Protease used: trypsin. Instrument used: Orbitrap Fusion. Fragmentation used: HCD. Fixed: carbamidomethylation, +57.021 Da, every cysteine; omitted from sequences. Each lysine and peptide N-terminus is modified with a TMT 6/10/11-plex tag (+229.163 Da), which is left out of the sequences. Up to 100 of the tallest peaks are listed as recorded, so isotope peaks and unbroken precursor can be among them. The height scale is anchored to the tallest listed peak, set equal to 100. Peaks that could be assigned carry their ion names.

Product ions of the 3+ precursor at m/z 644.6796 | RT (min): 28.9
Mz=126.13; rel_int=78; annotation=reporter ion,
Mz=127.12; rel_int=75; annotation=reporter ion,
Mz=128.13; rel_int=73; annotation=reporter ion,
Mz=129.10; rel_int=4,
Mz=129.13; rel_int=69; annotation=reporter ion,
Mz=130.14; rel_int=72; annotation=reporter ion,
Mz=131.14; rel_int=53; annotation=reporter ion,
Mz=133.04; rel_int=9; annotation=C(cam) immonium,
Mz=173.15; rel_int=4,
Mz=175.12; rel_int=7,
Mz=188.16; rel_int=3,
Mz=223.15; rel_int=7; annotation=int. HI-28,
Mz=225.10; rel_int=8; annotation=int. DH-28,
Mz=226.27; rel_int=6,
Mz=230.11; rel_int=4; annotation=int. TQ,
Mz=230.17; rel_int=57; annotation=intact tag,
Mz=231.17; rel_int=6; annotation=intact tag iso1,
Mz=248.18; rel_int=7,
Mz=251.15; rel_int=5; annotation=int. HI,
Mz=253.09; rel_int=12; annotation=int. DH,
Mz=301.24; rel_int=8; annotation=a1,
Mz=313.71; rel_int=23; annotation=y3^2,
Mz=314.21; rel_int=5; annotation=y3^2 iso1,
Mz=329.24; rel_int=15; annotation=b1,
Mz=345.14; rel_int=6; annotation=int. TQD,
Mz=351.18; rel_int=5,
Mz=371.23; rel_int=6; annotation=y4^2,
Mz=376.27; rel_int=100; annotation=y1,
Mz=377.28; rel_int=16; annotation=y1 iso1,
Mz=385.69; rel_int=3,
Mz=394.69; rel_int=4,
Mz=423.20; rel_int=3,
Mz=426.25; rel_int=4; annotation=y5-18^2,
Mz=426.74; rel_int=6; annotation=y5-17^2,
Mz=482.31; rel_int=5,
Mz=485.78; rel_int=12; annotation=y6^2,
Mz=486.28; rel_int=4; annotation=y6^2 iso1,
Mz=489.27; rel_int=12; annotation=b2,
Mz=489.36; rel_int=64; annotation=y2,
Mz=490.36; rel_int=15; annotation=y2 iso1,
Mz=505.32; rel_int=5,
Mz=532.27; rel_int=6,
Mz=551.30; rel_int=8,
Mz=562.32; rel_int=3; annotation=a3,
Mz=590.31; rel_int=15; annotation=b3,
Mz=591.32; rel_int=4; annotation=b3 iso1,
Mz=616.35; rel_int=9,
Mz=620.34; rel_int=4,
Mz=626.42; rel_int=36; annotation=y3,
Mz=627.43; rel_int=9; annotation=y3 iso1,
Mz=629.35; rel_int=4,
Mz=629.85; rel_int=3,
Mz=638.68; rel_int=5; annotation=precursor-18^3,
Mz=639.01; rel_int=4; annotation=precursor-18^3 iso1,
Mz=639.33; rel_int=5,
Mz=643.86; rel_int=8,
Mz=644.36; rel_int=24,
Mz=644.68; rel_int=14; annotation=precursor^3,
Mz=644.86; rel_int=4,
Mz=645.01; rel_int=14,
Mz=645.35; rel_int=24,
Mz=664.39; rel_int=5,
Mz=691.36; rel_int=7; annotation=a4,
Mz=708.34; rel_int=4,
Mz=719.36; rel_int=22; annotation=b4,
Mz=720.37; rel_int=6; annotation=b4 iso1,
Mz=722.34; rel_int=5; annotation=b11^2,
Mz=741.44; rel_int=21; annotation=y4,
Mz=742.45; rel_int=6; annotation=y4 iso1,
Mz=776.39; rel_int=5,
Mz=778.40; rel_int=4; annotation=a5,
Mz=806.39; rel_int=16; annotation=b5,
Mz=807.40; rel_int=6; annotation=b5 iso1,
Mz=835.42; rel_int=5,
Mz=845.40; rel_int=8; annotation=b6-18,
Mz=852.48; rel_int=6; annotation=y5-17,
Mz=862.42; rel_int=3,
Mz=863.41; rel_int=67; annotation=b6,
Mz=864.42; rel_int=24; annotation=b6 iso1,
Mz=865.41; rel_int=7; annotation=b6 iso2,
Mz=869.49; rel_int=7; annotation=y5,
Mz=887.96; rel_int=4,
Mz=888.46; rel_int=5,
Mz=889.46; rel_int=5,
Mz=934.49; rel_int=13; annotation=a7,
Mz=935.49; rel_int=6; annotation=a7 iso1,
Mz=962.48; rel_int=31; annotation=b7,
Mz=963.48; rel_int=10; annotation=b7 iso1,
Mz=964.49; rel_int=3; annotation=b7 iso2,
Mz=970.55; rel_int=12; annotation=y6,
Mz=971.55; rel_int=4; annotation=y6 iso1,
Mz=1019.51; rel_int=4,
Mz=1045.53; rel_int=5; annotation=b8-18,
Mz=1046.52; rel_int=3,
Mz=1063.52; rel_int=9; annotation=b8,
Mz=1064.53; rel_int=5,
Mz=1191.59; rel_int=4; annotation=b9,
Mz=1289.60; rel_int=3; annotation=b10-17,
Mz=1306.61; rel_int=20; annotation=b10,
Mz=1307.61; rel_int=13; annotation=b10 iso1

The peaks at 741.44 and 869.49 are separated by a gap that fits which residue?
The peaks are 128.05 apart, matching glutamine (Q) with residue mass 128.06.

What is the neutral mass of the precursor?
1931.017 Da [(m/z − 1.00728) × 3].

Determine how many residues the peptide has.
A total of 13 residues.

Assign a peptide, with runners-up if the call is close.
VCTESGVTQDHIK [firm, 99%]

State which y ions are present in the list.
y1, y2, y3, y4, y5 and y6.